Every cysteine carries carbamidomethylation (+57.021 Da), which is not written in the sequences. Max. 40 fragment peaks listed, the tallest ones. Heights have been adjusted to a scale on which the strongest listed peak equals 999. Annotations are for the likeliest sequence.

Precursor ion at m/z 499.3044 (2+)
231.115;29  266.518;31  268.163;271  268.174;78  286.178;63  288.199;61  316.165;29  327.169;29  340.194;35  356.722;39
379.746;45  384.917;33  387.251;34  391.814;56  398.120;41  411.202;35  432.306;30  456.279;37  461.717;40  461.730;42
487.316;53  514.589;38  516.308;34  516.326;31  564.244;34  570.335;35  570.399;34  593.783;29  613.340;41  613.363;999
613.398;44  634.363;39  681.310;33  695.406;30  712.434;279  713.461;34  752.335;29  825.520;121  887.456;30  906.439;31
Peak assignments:
288.199  y2 +LR
516.308  y4 +LD
613.363  y5 +P
712.434  y6 +V
356.722  y6++
825.520  y7 +L
286.178  b3 +ATL
695.406  y6-NH3
268.163  b3-H2O
Candidate sequences:
1) ATLVPLDLR	99%
PTMs: none
Monoisotopic mass: 996.5968 Da
Mass error: -2.5 ppm
Matched intensity: 62%
Bond coverage: 5 of 8
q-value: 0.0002
From protein: Short chain dehydrogenase (CCNA_01728, A0A0H3C836)
Position in protein: 63-71
Protein's organism: Caulobacter vibrioides
Precursor neutral mass: 996.594 Da
Residues whose order the peaks leave open: A1-T2, L6-D7, L8-R9

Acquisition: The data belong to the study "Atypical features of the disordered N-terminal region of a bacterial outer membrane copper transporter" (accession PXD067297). The biological source of the sample is Caulobacter vibrioides NA1000. The peptides result from digestion with trypsin. The experiment used timsTOF Pro as its mass spectrometer.